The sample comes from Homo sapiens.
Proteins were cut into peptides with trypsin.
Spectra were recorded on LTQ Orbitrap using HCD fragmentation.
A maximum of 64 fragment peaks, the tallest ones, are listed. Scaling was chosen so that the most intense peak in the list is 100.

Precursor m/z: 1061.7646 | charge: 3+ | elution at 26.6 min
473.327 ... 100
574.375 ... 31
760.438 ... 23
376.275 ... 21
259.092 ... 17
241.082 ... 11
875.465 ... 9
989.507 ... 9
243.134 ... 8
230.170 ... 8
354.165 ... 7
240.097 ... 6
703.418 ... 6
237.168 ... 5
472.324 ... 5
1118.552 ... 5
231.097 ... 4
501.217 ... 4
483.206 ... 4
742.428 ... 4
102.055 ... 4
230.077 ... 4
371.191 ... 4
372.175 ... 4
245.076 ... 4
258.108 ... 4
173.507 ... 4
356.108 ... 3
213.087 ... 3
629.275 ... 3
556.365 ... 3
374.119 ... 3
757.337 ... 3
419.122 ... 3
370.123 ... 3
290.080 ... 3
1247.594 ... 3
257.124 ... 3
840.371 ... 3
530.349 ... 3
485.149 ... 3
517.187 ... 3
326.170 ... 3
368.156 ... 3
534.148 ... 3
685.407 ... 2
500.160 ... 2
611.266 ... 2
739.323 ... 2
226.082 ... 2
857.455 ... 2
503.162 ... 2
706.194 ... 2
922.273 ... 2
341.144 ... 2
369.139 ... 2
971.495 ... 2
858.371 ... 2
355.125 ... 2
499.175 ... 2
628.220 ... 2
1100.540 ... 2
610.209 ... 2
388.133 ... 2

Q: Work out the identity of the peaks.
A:
* 376.275 = y1
* 473.327 = y2
* 237.168 = y2(2+)
* 574.375 = y3
* 703.418 = y4
* 760.438 = y5
* 875.465 = y6
* 989.507 = y7
* 1118.552 = y8
* 1247.594 = y9
* 259.092 = b2
* 372.175 = b3
* 501.217 = b4
* 629.275 = b5
* 757.337 = b6
* 556.365 = y3-H2O
* 685.407 = y4-H2O
* 742.428 = y5-H2O
* 857.455 = y6-H2O
* 971.495 = y7-H2O
* 1100.540 = y8-H2O
* 241.082 = b2-H2O
* 354.165 = b3-H2O
* 483.206 = b4-H2O
* 611.266 = b5-H2O
* 739.323 = b6-H2O
* 840.371 = b7-H2O
* 102.055 = a1
* 231.097 = a2
* 230.077 = ND internal
* 240.097 = EQ-H2O internal
* 243.134 = EL internal
* 245.076 = ED internal
* 257.124 = QQ internal
* 258.108 = EQ internal
* 290.080 = C(cam)E internal
* 356.108 = EED-H2O internal
* 370.123 = EEE-H2O internal
* 371.191 = LEQ internal
* 374.119 = EED internal
* 388.133 = EEE internal
* 419.122 = C(cam)EE internal
* 503.162 = EEDE internal
* 534.148 = DC(cam)EE internal
* 230.170 = whole tag

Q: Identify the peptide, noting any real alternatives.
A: EELEQQTDGDC(cam)EEDEEEENDGETPK(tmt) - very high